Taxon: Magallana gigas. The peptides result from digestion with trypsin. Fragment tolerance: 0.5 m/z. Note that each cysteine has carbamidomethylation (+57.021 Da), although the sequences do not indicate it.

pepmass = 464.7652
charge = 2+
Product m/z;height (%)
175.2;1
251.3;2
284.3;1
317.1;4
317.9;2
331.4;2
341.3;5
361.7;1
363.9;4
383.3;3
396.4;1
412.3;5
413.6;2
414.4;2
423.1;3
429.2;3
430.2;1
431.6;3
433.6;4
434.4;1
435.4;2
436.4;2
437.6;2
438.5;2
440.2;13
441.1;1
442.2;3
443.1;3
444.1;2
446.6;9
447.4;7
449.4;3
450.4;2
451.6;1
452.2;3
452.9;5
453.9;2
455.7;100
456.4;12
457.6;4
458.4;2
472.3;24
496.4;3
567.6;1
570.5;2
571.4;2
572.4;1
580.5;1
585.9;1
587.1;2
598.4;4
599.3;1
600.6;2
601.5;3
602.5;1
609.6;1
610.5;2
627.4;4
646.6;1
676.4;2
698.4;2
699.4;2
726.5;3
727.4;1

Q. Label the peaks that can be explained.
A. 472.3 y4 | 440.2 b4-NH3 | 429.2 a4 | 726.5 a7 | 455.7 precursor-H2O^2 | 441.1 b4-NH3 iso1

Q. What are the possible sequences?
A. QTQVPVTR (fairly high)

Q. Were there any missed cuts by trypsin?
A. Missed sites: 0.

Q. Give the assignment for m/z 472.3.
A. Assignment for m/z 472.3: y4, i.e. the last 4 residues (PVTR), charge 1+.